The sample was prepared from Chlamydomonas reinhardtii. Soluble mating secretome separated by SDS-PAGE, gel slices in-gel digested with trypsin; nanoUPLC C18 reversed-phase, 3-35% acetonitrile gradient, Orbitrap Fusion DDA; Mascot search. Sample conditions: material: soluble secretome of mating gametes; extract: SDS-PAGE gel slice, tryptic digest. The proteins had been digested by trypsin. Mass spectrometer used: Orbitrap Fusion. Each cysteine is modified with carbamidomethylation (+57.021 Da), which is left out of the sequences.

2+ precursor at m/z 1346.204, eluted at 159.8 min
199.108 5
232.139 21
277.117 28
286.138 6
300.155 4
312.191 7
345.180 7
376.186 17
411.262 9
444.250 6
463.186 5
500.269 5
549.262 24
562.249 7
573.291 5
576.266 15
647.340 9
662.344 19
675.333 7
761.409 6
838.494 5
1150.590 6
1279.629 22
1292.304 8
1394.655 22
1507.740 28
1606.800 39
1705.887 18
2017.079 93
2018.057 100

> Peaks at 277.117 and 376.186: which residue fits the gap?
The gap is 99.069, which matches valine (V), residue mass 99.068.

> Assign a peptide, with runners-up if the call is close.
FEVEGIPTLVVLDEQFNVITTDGR
Match probability: 0.90
Close rivals: none in contention

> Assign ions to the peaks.
y2 232.139, y5 549.262, y6 662.344, y7 761.409, y10 1150.590, y11 1279.629, y12 1394.655, y13 1507.740, y14 1606.800, y15 1705.887, y18 2017.079, b2 277.117, b3 376.186, b5 562.249, b6 675.333, a6 647.340, internal-PT 199.108, internal-VEG 286.138, internal-EGI 300.155, internal-IPT 312.191, internal-PTLV 411.262